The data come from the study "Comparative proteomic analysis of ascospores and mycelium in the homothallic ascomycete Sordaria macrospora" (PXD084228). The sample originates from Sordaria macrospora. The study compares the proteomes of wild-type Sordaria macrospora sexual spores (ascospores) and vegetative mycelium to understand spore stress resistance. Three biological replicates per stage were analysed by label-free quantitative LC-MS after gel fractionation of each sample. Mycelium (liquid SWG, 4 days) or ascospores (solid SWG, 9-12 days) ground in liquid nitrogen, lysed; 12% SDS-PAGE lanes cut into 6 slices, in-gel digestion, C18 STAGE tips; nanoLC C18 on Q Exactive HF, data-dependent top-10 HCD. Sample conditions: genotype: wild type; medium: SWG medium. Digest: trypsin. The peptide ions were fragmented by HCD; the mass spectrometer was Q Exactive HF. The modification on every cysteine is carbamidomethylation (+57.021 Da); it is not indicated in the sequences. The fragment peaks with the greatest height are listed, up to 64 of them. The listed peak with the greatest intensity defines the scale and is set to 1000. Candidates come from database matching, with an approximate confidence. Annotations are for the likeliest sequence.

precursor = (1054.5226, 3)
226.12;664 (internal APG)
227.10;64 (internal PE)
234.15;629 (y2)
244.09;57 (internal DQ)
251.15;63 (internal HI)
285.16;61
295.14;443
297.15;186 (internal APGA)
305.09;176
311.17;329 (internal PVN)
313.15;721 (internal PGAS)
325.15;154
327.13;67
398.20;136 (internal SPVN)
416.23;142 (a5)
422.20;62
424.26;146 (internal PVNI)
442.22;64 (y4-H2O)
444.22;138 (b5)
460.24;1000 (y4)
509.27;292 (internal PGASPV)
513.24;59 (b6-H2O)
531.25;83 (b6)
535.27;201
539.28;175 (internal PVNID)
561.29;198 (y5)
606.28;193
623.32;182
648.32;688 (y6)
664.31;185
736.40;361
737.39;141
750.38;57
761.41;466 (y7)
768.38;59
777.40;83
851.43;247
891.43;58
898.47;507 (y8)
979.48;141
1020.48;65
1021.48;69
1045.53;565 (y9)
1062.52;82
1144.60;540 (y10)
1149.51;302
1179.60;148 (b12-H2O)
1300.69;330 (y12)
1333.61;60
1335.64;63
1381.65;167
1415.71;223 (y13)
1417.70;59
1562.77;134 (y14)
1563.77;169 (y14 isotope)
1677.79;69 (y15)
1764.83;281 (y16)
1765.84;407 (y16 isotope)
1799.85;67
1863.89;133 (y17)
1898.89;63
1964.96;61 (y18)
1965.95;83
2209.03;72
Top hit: FAPGASPVNIDQTVSDFDGVVFHISTPESK - 99%
Mods: none | Matched intensity: 71% | Cleavages seen: 17 of 29 | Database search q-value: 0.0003 | From protein: Arp2/3 complex 34 kDa subunit (SMACR_00432, A0A8S8ZUI1) | Species: Sordaria macrospora | Observed mass: 3160.546 Da
Probably mixed in: ANGVPLFSSHMIDLSEESVEENIETCVR, charge 3, m/z 1054.82; its peaks: y4 535.27, y5 664.31, y6 777.40, y7 891.43, y8 1020.48